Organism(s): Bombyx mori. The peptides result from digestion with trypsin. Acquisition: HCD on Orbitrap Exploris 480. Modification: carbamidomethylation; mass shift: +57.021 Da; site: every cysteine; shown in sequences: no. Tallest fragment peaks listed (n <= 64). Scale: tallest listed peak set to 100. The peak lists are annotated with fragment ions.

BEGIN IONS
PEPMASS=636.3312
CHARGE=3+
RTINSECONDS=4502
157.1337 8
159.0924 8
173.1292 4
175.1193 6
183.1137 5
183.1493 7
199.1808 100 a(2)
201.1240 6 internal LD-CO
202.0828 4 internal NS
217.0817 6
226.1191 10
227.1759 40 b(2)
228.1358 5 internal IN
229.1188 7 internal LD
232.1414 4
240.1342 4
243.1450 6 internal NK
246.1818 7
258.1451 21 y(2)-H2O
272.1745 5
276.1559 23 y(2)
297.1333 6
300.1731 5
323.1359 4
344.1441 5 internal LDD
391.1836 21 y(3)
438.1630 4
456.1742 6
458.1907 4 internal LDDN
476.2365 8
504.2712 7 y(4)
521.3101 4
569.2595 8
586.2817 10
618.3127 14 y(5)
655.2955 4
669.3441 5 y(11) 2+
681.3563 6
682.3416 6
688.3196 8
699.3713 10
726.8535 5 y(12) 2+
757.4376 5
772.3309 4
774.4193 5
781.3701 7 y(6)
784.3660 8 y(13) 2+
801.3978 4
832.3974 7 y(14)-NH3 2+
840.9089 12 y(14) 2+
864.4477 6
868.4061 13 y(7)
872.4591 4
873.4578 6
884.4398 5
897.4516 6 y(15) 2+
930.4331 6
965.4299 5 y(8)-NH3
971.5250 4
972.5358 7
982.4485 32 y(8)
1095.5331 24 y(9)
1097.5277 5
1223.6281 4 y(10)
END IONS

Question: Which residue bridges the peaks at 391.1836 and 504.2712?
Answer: The step is 113.0876; leucine or isoleucine (L/I) has residue mass 113.0841 and matches it.

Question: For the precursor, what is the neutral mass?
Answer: Evaluating 3 × (m/z − 1.00728) gives 1905.972 Da.

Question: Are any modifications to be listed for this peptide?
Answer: No, there is none to report.

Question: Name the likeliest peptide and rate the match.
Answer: ILLDDNKINSYNIDEK (99%)

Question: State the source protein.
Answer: UV excision repair protein RAD23 (100328606, D2CZY1), residues 51 to 66.

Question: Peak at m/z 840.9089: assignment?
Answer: The peak at m/z 840.9089 belongs to y(14) 2+, i.e. the last 14 residues (LDDNKINSYNIDEK), charge 2+.

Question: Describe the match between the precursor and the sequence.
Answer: Error +1.8 ppm vs. calculated m/z 636.3301.